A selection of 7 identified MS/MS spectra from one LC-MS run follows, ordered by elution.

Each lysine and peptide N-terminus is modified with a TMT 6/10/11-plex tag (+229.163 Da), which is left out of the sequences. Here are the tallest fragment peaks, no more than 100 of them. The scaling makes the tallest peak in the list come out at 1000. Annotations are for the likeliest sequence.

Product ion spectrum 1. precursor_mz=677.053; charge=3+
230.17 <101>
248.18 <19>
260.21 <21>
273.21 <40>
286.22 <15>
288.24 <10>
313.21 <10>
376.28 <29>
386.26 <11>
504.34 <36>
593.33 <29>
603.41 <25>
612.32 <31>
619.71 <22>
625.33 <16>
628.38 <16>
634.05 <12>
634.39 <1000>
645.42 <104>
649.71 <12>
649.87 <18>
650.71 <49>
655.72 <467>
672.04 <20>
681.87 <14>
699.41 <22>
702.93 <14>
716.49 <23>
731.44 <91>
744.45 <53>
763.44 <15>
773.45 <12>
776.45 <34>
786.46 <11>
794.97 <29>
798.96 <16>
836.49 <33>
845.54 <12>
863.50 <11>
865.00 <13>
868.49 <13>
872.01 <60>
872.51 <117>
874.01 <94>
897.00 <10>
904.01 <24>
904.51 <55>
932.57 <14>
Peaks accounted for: 655.72 is p-CH4SO³⁺; 645.42 is y7²⁺; 230.17 is whole tag; 744.45 is y9-CH4SO²⁺; 504.34 is y2; 776.45 is y9²⁺; 376.28 is y1; 603.41 is y3; 716.49 is y4; 702.93 is y8²⁺; 932.57 is y6; 845.54 is y5
Best candidate: M(ox)TM(ox)DKSELVQK (prob. 90%)
Calculated monoisotopic mass: 2028.1204 Da | Explained intensity: 31% | Protein: 14-3-3 protein beta/alpha (YWHAB, P31946) | Location: 1-11 | Order not shown by the fragments: M1-T2

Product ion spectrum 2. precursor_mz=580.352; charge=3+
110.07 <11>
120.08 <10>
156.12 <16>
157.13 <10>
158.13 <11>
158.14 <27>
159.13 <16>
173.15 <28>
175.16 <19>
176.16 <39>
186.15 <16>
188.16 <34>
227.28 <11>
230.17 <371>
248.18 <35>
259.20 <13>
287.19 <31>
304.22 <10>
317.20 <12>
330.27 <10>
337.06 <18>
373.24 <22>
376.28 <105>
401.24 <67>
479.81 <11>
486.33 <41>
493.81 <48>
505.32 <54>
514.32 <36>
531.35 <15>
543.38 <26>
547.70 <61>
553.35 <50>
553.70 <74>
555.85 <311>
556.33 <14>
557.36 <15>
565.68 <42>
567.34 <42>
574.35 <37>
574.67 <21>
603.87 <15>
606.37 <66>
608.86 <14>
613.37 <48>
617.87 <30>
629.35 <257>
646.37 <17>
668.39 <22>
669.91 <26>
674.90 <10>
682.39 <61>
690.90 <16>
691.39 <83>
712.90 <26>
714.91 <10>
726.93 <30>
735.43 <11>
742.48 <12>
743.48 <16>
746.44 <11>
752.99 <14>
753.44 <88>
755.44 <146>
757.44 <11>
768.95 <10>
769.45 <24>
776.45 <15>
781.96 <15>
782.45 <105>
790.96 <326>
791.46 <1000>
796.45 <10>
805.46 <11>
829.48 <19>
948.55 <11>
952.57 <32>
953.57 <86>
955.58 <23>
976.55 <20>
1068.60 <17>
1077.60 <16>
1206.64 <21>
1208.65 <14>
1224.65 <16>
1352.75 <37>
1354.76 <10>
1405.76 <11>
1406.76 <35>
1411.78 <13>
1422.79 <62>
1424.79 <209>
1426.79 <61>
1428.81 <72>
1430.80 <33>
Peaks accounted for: 230.17 is whole tag; 555.85 is y5²⁺; 629.35 is b4; 376.28 is y1; 753.44 is y4; 401.24 is b2; 606.37 is y3; 682.39 is b8²⁺; 505.32 is y2; 613.37 is y6²⁺; 493.81 is b5²⁺; 567.34 is b6²⁺; 486.33 is a3; 574.35 is p-H2O³⁺; 514.32 is b3; 287.19 is b1; 617.87 is b7²⁺; 726.93 is y8²⁺; 669.91 is y7²⁺; 373.24 is a2; 574.67 is p-NH3³⁺; 608.86 is b7-H2O²⁺; 259.20 is a1; 735.43 is y4-H2O; 120.08 is imm(F)
Best candidate: GNIDKFTEK (prob. 99%)
Calculated monoisotopic mass: 1738.0234 Da | Explained intensity: 35% | Protein: H(+)/Cl(-) exchange transporter 7 (CLCN7, P51798) | Location: 161-169 | Order not shown by the fragments: none

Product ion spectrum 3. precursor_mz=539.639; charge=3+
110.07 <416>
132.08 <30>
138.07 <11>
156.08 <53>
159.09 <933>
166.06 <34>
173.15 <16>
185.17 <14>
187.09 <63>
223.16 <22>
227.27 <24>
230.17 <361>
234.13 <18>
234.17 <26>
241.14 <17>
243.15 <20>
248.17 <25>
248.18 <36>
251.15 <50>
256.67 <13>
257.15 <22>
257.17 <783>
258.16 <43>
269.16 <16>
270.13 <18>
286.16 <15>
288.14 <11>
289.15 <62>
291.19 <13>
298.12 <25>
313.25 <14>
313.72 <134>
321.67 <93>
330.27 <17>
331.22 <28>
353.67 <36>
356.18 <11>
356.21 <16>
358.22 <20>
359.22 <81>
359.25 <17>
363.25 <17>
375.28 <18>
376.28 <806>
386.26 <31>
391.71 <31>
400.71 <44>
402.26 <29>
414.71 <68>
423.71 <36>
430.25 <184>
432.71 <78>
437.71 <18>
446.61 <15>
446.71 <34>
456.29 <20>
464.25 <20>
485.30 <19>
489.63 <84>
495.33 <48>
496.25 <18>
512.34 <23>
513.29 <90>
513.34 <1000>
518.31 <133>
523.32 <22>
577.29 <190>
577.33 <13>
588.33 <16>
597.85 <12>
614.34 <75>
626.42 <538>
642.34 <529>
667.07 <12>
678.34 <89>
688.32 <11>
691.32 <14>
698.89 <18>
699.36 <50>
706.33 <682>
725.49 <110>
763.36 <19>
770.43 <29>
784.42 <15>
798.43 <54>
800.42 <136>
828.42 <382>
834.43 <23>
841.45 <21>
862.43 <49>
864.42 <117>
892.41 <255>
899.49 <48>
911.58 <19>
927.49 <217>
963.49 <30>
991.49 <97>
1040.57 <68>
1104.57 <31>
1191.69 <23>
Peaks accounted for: 513.34 is y2; 159.09 is imm(W); 376.28 is y1; 257.17 is y2²⁺; 706.33 is b4; 626.42 is y3; 642.34 is b4-CH4SO; 110.07 is imm(H); 828.42 is b5-CH4SO; 230.17 is whole tag; 892.41 is b5; 927.49 is b6-CH4SO; 577.29 is b3; 430.25 is b2; 313.72 is y3²⁺; 518.31 is p-CH4SO³⁺; 864.42 is a5; 725.49 is y4; 991.49 is b6; 513.29 is b3-CH4SO; 678.34 is a4; 359.22 is b1; 1040.57 is b7-CH4SO; 251.15 is int(IH); 495.33 is y2-H2O; 258.16 is int(WV-CO); 1104.57 is b7; 963.49 is a6; 402.26 is a2; 331.22 is a1; 223.16 is int(IH-CO); 456.29 is y5²⁺; 911.58 is y5; 363.25 is y4²⁺; 359.25 is y1-NH3; 286.16 is int(WV); 688.32 is b4-H2O
Best candidate: EAM(ox)EWVIHK (prob. 99%)
Calculated monoisotopic mass: 1615.8798 Da | Explained intensity: 81% | Protein: PRELI domain containing protein 3B (PRELID3B, Q9Y3B1) | Location: 158-166 | Order not shown by the fragments: none

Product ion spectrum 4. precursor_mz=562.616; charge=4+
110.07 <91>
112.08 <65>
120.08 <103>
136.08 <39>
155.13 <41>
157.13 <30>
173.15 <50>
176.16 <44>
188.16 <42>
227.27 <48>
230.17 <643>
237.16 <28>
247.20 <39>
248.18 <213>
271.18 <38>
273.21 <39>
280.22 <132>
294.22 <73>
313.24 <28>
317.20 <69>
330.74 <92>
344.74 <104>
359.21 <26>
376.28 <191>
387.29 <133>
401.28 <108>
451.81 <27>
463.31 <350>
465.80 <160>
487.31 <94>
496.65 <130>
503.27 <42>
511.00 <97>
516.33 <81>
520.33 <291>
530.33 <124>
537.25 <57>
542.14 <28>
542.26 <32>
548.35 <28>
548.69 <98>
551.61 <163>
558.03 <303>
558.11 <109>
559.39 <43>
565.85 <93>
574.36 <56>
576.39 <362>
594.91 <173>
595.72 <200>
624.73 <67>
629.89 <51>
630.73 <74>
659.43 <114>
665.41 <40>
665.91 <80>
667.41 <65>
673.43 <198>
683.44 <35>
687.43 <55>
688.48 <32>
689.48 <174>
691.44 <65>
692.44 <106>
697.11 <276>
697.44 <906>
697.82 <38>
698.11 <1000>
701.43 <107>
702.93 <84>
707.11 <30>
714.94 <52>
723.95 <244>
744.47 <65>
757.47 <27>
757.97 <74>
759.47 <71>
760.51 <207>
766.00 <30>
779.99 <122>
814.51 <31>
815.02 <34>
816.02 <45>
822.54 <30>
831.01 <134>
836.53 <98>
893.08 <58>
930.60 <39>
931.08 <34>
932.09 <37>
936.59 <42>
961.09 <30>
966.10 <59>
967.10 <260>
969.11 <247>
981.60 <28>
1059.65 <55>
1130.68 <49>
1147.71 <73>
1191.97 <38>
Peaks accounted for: 230.17 is whole tag; 576.39 is y3; 463.31 is y2; 558.03 is b9³⁺; 520.33 is b8³⁺; 723.95 is y9²⁺; 760.51 is y5; 595.72 is b10³⁺; 376.28 is y1; 689.48 is y4; 594.91 is y7²⁺; 465.80 is b4²⁺; 831.01 is y11²⁺; 496.65 is b7³⁺; 530.33 is b5²⁺; 779.99 is b8²⁺; 659.43 is y8²⁺; 558.11 is p-H2O⁴⁺; 401.28 is b3²⁺; 344.74 is b2²⁺; 836.53 is b9²⁺; 565.85 is b6²⁺; 294.22 is b1²⁺; 624.73 is b11³⁺; 744.47 is b7²⁺; 893.08 is b10²⁺; 1059.65 is b5; 714.94 is y9-H2O²⁺; 1130.68 is b6; 559.39 is y6²⁺; 936.59 is b11²⁺; 930.60 is b4; 688.48 is b2
Best candidate: KTIEEAKAIISK (prob. 99%)
Calculated monoisotopic mass: 2246.4385 Da | Explained intensity: 43% | Protein: Cilia- and flagella-associated protein 298 (CFAP298, P57076) | Location: 114-125 | Order not shown by the fragments: none

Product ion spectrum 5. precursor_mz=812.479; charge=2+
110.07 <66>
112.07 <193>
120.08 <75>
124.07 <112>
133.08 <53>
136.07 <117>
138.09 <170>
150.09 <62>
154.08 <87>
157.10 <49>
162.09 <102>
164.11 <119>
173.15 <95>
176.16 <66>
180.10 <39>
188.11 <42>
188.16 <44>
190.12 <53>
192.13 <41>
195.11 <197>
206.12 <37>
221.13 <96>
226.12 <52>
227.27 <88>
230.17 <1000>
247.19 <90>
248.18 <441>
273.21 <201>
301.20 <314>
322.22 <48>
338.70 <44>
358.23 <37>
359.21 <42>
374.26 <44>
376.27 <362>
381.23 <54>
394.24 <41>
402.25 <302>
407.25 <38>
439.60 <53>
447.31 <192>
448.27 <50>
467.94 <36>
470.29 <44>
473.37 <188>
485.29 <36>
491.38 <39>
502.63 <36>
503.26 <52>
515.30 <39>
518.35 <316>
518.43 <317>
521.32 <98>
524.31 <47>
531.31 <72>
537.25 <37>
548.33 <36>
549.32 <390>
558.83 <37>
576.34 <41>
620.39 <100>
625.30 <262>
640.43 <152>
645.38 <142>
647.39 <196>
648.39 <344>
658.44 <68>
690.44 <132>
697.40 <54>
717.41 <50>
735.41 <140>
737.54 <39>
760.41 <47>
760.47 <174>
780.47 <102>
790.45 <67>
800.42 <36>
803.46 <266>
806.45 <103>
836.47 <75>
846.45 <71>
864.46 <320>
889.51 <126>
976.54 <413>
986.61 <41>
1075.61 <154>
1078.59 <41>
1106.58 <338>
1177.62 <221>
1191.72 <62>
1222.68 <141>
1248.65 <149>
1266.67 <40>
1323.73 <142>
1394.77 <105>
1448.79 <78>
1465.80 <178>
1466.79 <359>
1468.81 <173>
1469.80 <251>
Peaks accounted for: 230.17 is whole tag; 976.54 is y7; 549.32 is b3; 376.27 is y1; 648.39 is b4; 1106.58 is b8; 864.46 is b6; 518.35 is y3; 301.20 is b1; 402.25 is b2; 803.46 is p-H2O²⁺; 1177.62 is b9; 273.21 is a1; 647.39 is y4; 447.31 is y2; 760.47 is y5; 1075.61 is y8; 1248.65 is b10; 1323.73 is y10; 1222.68 is y9; 735.41 is b5; 889.51 is y6; 620.39 is a4; 521.32 is a3; 836.47 is a6; 120.08 is imm(F); 531.31 is b3-H2O; 846.45 is b6-H2O; 717.41 is b5-H2O; 374.26 is a2; 1078.59 is a8
Best candidate: ATFVSELEAAK (prob. 99%)
Calculated monoisotopic mass: 1622.9285 Da | Explained intensity: 52% | Protein: Transcriptional adapter 1 (TADA1, Q96BN2) | Location: 2-12 | Order not shown by the fragments: none

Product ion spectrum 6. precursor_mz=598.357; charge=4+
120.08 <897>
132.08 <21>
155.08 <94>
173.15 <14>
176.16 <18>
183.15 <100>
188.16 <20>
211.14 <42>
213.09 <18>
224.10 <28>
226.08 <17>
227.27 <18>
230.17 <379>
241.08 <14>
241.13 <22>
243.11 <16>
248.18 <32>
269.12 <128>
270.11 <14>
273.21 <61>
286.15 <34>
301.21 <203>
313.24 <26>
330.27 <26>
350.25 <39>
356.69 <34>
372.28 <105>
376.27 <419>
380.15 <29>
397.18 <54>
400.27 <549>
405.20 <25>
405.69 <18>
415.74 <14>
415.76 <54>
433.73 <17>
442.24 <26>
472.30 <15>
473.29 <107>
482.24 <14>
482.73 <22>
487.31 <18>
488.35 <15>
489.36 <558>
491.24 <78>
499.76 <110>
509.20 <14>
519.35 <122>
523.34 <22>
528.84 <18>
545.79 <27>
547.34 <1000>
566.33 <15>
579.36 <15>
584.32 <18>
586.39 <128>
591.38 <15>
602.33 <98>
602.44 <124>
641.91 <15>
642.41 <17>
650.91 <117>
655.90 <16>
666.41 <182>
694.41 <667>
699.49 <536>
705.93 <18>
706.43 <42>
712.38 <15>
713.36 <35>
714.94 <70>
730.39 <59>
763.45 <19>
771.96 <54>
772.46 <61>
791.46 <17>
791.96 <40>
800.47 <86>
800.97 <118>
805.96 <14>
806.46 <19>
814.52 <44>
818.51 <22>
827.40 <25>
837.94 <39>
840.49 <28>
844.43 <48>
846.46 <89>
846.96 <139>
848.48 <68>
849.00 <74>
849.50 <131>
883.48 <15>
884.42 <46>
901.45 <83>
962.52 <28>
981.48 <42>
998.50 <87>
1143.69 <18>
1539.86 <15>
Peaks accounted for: 547.34 is b3; 120.08 is imm(F); 694.41 is b4; 489.36 is y2; 400.27 is b2; 699.49 is y4; 376.27 is y1; 230.17 is whole tag; 301.21 is b1; 666.41 is a4; 846.96 is b11²⁺+i; 849.50 is y11²⁺+i; 269.12 is int(PGN); 586.39 is y6²⁺; 602.44 is y3; 519.35 is a3; 800.97 is y10²⁺+i; 650.91 is y7²⁺; 473.29 is int(KD); 372.28 is a2; 183.15 is int(PL-CO); 602.33 is int(EKD); 155.08 is int(PG); 846.46 is b11²⁺; 800.47 is y10²⁺; 849.00 is y11²⁺; 714.94 is y8²⁺; 848.48 is b6; 273.21 is a1; 772.46 is y9²⁺+i; 730.39 is int(QEKD); 397.18 is int(PGNQ); 771.96 is y9²⁺; 814.52 is y5; 211.14 is int(PL); 706.43 is y8-NH3²⁺; 791.96 is y10-NH3²⁺; 837.94 is b11-NH3²⁺; 350.25 is y4²⁺; 840.49 is y11-NH3²⁺; 962.52 is b7; 763.45 is y9-NH3²⁺; 705.93 is y8-H2O²⁺; 487.31 is int(EK); 584.32 is int(EKD-H2O); 213.09 is int(DP); 791.46 is b5; 642.41 is y7-H2O²⁺+i; 243.11 is int(NQ); 641.91 is y7-H2O²⁺; 566.33 is y11³⁺; 883.48 is int(PGNQEK)
Best candidate: AVFFPGNQEKDPLLK (prob. 99%)
Calculated monoisotopic mass: 2389.3978 Da | Explained intensity: 85% | Protein: Transmembrane glycoprotein NMB (GPNMB, Q14956) | Location: 550-564 | Order not shown by the fragments: none

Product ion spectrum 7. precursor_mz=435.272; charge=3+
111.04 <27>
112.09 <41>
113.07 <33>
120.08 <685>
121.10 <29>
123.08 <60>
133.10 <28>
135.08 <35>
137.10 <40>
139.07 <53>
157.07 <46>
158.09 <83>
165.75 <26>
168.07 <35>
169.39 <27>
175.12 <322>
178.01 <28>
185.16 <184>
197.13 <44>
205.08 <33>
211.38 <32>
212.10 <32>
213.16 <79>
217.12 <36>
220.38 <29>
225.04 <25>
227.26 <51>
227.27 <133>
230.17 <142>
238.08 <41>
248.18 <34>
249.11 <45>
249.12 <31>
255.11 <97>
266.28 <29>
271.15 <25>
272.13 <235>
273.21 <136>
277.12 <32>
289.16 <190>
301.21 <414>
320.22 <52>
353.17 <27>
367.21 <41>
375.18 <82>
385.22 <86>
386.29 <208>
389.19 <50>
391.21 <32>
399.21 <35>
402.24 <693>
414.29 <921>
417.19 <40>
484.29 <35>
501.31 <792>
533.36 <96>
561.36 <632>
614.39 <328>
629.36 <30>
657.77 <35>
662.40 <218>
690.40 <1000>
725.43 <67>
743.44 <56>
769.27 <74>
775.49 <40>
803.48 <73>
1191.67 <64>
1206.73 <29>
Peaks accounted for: 690.40 is b4; 414.29 is b2; 501.31 is y4; 402.24 is y3; 120.08 is imm(F); 561.36 is b3; 301.21 is b1; 614.39 is y5; 175.12 is y1; 272.13 is y2-NH3; 662.40 is a4; 386.29 is a2; 289.16 is y2; 185.16 is int(IV-CO); 230.17 is whole tag; 273.21 is a1; 533.36 is a3; 385.22 is y3-NH3; 158.09 is y1-NH3; 213.16 is int(IV); 803.48 is b5; 725.43 is y6-H2O; 743.44 is y6; 112.09 is imm(R-NH3); 775.49 is a5; 484.29 is y4-NH3; 277.12 is int(FE); 249.12 is int(FE-CO); 271.15 is y2-H2O
Best candidate: AIFEIVLNR (prob. 99%)
Calculated monoisotopic mass: 1302.7863 Da | Explained intensity: 82% | Protein: U5 small nuclear ribonucleoprotein 200 kDa helicase (SNRNP200, O75643) | Location: 1094-1102 | Order not shown by the fragments: none

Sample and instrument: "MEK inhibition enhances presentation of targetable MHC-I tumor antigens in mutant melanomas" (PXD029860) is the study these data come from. The sample comes from Homo sapiens. Sample details: strain: SK-MEL-28; material: melanoma cells. The digestion used trypsin. The instrument was Orbitrap Exploris 480, and the fragmentation method was HCD.